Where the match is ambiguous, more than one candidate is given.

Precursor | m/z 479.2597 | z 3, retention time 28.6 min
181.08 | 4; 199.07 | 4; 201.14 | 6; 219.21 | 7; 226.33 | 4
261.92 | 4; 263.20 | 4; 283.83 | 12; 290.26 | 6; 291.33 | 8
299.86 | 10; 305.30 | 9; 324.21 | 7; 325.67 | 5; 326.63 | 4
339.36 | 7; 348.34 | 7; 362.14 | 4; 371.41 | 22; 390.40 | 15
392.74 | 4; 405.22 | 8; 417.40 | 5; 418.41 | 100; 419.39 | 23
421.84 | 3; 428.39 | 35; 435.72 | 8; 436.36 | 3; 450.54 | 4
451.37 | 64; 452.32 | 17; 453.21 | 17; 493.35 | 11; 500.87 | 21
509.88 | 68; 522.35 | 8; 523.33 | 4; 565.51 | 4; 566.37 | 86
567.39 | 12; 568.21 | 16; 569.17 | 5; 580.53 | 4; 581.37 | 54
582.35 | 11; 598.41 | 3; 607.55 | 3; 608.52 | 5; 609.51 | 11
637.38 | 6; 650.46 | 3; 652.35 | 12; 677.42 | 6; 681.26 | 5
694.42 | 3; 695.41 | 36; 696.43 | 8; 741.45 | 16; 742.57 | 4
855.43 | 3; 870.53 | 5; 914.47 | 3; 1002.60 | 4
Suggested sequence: (+304.21)-M(+15.99)AQ(+0.98)FDAK(+304.21)
Confidence: 0.75
Peak assignments:
mz,ion
392.74,y4^2
451.37,y1
522.35,y2
637.38,y3
652.35,b3
914.47,b5

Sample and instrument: Taxon: Rattus rattus. Sample conditions: material: INS-1E insulinoma cells; strain: INS-1E. Digestion: trypsin. Spectra were acquired by CID fragmentation; the instrument was LTQ Orbitrap Velos. Expect fragment mass errors of up to 0.5 m/z.